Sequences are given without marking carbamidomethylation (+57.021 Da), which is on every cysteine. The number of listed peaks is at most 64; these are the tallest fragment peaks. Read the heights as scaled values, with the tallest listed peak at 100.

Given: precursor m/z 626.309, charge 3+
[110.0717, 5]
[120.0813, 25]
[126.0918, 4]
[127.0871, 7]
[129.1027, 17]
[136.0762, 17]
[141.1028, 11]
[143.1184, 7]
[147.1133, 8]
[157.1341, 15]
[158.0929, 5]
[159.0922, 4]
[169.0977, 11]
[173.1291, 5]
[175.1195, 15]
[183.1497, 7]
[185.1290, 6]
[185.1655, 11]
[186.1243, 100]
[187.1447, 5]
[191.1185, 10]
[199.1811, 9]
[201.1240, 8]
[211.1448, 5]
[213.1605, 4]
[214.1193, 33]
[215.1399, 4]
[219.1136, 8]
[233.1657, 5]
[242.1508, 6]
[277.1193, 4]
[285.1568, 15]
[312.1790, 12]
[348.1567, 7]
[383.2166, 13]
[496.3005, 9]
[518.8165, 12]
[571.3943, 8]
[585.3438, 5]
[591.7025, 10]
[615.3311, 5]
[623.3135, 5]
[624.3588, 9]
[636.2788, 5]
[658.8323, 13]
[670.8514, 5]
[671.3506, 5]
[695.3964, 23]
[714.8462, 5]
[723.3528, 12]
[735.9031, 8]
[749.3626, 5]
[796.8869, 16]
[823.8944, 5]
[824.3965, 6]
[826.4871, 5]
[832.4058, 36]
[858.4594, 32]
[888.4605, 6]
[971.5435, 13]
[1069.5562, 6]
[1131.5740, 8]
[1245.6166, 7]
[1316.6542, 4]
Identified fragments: 110.0717 [imm H]; 120.0813 [imm F]; 136.0762 [imm Y]; 157.1341 [int. LA-CO]; 158.0929 [y1-NH3]; 175.1195 [y1]; 185.1290 [int. LA]; 186.1243 [a2]; 191.1185 [int. AF-CO]; 214.1193 [b2]; 219.1136 [int. AF]; 242.1508 [int. QL]; 277.1193 [int. FE]; 285.1568 [b3]; 312.1790 [y2]; 348.1567 [int. AFE]; 383.2166 [y3]; 496.3005 [y4]; 623.3135 [y10 2+]; 624.3588 [y5]; 658.8323 [y11 2+]; 695.3964 [y6]; 714.8462 [y12-NH3 2+]; 723.3528 [y12 2+]; 796.8869 [y13 2+]; 823.8944 [y14-NH3 2+]; 824.3965 [y14-NH3 2+ iso1]; 832.4058 [y14 2+]; 858.4594 [y7]; 971.5435 [y8]; 1131.5740 [y9]; 1245.6166 [y10]; 1316.6542 [y11]
First choice: NVAFEANCLYAQLAHR
Confidence: confident, 99%
Close rivals: none in contention
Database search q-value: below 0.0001; Stretches of unproven order: N1-V2

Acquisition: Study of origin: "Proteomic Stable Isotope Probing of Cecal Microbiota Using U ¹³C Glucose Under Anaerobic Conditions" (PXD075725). Conditions of this sample: organism: mouse cecal microbiota; treatment: 100% U-13C glucose labelling; medium: deoxygenated M9 medium with 0.3 g/L sodium thioglycolate; setting: anaerobic incubation. The proteins had been digested by trypsin. The fragmentation method was HCD, and the measurements were made on Orbitrap Fusion Lumos.